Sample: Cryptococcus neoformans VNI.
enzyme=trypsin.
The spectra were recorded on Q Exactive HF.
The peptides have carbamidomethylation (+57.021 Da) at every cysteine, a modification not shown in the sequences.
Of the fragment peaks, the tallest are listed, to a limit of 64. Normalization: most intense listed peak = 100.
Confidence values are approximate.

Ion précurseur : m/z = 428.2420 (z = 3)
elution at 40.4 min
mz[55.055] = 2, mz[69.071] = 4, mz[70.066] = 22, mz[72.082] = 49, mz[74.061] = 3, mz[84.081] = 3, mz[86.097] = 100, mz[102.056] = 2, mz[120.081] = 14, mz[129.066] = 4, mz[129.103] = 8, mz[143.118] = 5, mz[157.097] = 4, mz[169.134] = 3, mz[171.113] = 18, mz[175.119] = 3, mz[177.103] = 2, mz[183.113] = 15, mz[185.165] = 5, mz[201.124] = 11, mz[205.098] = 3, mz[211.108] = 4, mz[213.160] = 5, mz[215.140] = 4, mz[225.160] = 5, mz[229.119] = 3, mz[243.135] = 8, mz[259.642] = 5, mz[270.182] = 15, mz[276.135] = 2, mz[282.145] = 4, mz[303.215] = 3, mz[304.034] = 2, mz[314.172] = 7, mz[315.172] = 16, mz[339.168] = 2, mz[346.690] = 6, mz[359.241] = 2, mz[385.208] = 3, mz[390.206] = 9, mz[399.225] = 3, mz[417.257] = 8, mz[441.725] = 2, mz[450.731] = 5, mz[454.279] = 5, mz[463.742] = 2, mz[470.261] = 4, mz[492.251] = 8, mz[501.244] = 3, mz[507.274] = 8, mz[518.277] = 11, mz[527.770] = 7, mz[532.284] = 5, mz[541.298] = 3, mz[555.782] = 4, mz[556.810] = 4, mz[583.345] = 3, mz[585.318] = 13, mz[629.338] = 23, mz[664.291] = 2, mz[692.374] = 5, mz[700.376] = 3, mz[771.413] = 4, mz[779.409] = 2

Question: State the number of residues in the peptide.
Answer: Residue count: 13.

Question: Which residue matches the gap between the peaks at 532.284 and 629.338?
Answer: gap=97.054; residue=proline (P); residue mass=97.053

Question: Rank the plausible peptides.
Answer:
  IGVLEAAPDGGRK [0.99]

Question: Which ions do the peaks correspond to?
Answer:
70.066  imm(P)
72.082  imm(V)
74.061  y1^2
84.081  imm(K-NH3)
86.097  imm(L/I)
102.056  imm(E)
129.103  y1-H2O
143.118  a2
157.097  GV internal
171.113  b2
185.165  VL-CO internal
213.160  VL internal
215.140  LE-CO internal
243.135  LE internal
270.182  b3
303.215  y2
314.172  LEA internal
315.172  y6^2
385.208  LEAA internal
399.225  GVLE internal
417.257  y4
441.725  y9-H2O^2
450.731  y9^2
507.274  y10^2
532.284  y5
556.810  y11^2
583.345  b6
585.318  y12^2
629.338  y6
700.376  y7
771.413  y8

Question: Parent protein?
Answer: Small subunit ribosomal protein S19e (CNAG_03000, J9VH03), residues 108 to 120.

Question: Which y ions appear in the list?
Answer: y1, y2, y4, y5, y6, y7, y8, y9, y10, y11 and y12.